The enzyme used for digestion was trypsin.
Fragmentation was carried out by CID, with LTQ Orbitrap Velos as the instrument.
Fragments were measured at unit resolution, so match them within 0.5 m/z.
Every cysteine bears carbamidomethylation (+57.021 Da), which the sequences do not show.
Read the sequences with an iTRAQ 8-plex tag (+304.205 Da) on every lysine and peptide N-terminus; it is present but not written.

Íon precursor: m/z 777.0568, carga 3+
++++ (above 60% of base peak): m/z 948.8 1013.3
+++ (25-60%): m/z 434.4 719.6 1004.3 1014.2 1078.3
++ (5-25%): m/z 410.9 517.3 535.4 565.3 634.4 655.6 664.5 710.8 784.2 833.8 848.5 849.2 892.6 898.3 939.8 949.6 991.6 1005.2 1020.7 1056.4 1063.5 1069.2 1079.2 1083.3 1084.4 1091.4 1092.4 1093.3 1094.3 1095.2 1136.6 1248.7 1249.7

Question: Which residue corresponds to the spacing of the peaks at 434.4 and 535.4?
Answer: The gap equals 101.0 and corresponds to threonine (T), which has a residue mass of 101.0.

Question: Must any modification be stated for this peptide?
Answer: No.

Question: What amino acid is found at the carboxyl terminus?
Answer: The residue is arginine (R).

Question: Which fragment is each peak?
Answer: 948.8 y16^2, 1078.3 b16^2, 719.6 y12^2, 434.4 b1, 949.6 y7, 634.4 b3, 784.2 y13^2, 664.5 y5, 898.3 y15^2, 1020.7 b6 or b15^2, 892.6 b5, 535.4 b2, 565.3 y4, 848.5 y14^2, 410.9 y6^2, 655.6 y11^2, 833.8 b12^2, 1069.2 b16-H2O^2

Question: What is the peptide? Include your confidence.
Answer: ETVEEQASTTERVFQDR (near certain, 99%)

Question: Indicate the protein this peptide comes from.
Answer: Cullin-4B (Cul4b, A6JMK5, Rattus norvegicus), residues 888 to 904.

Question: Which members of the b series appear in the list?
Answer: b1, b2, b3, b5, b12 and b16.